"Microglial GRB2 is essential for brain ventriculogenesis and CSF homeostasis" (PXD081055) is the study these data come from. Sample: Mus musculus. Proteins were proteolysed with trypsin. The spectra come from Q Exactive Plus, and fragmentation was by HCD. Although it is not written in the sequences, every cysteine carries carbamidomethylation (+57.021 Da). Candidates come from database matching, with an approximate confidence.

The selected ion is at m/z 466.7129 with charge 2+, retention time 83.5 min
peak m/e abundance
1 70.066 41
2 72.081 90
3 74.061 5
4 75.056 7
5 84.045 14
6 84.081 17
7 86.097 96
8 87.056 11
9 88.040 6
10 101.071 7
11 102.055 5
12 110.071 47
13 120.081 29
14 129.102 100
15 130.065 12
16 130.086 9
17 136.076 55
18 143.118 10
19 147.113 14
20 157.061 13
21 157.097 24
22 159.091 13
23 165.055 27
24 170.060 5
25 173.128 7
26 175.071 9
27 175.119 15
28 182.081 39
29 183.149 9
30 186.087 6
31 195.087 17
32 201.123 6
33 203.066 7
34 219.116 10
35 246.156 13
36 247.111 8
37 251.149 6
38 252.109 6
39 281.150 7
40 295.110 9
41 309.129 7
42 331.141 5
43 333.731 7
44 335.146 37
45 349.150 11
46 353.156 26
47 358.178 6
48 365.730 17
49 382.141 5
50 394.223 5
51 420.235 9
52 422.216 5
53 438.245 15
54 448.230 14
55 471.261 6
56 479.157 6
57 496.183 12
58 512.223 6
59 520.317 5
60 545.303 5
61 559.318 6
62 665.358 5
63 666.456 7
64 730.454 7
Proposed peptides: {"GVNSFM(+15.99)VY": 0.50}
Peak annotations:
V immonium: 72.08
N immonium: 87.06
F immonium: 120.08
a(2): 129.10
Y immonium: 136.08
b(2): 157.10
y(1): 182.08
y(2): 281.15
internal-NSF-H2O: 331.14
internal-NSF: 349.15
b(4): 358.18
internal-SFM(+15.99): 382.14
internal-NSFM(+15.99): 496.18